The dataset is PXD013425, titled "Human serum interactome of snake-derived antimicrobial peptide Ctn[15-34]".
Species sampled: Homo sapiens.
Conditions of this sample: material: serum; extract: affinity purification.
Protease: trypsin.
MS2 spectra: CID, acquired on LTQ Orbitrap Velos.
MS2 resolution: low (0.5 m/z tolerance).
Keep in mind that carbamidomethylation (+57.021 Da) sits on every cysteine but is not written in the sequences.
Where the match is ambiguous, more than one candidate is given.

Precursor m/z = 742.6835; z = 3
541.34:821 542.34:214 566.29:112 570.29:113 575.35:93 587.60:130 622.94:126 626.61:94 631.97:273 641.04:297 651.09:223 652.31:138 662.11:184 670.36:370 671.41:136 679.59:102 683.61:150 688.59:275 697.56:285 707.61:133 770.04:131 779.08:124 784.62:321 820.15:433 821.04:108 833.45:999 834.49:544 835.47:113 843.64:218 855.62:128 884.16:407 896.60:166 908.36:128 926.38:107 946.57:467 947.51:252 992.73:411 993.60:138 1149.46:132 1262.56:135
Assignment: unidentified
Measured neutral mass: 2225.029 Da